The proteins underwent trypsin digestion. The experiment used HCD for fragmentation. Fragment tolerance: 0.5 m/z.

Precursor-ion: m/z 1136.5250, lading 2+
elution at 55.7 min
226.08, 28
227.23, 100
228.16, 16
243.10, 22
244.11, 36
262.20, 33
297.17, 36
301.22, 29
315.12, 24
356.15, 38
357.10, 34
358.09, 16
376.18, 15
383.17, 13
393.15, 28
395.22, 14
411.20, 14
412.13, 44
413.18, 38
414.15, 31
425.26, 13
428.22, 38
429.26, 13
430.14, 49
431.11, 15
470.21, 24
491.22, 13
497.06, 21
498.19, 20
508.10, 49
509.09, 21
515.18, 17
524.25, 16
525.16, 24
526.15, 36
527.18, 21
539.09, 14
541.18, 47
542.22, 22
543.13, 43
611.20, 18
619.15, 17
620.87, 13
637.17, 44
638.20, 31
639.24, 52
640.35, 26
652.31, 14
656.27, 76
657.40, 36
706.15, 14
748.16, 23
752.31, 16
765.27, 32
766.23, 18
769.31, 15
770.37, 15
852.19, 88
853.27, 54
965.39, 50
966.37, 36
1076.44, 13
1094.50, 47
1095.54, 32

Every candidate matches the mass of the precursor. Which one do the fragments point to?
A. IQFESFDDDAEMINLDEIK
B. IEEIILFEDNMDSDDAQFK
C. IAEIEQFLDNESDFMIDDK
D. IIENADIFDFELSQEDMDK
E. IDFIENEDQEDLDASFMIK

D
In terms of matched b and y ions, the counts are 1 for A, 1 for B, 2 for C, 16 for D and 3 for E.

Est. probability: 99%
Annotation:
b2: 227.23
y2: 262.20
b3: 356.15
y3-NH3: 376.18
y3: 393.15
b4: 470.21
y4-NH3: 491.22
y4: 508.10
y4 13C: 509.09
b5-NH3: 524.25
b5: 541.18
b5 13C: 542.22
y5-H2O: 619.15
y5: 637.17
b6-NH3: 639.24
b6-NH3 13C: 640.35
b6: 656.27
b6 13C: 657.40
y6-NH3: 748.16
b7-NH3 or y12 2+: 752.31
y6: 765.27
y6 13C: 766.23
b7: 769.31
y7: 852.19
y7 13C: 853.27
y8: 965.39
y8 13C: 966.37
y9-H2O: 1076.44
y9: 1094.50
y9 13C: 1095.54